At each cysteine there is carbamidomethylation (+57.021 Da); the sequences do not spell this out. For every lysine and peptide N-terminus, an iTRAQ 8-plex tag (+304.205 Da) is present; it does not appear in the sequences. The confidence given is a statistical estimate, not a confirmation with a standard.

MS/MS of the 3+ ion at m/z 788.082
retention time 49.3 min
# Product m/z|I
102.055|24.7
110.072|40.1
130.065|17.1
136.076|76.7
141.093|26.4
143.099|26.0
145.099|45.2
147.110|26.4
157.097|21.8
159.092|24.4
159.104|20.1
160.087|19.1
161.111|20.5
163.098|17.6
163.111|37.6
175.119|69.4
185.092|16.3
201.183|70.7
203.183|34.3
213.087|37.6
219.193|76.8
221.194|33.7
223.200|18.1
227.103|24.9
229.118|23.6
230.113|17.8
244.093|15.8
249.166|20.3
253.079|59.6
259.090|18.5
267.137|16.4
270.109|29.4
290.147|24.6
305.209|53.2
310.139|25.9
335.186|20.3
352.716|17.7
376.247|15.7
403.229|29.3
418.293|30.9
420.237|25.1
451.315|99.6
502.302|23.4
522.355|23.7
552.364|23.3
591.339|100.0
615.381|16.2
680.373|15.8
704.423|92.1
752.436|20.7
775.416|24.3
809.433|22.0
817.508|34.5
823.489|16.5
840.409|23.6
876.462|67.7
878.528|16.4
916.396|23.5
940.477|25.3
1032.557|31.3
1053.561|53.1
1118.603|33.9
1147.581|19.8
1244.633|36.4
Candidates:
1. TANIIADDPDGVTCLVIDR [0.99]
Modified residues: only the fixed ones
Elemental formula: C93[13C]7H168N27[15N]O35S
Theoretical neutral mass: 2361.2153 Da
Intensity explained: 30%
Bond coverage: 13 of 18
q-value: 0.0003
Protein match: cGMP-dependent protein kinase (C7M84_011599, A0A3R7Q707)
Residues: 450-468
Stretches of unproven order: T1-N3, A6-D8, G11-V12
Ions assigned: 175.119 [y1], 270.109 [PDG internal], 290.147 [y2], 403.229 [y3], 502.302 [y4], 591.339 [b3], 615.381 [y5], 704.423 [b4], 775.416 [y6], 817.508 [b5], 876.462 [y7], 1032.557 [y9], 1118.603 [b8], 1147.581 [y10], 1244.633 [y11]

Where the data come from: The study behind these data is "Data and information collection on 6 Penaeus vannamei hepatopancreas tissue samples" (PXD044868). The material is from Penaeus vannamei. Conditions of this sample: material: hepatopancreas; treatment: white spot syndrome virus infection; time: 12 h post infection. Enzyme used for proteolysis: trypsin. Instrument used: Q Exactive HF.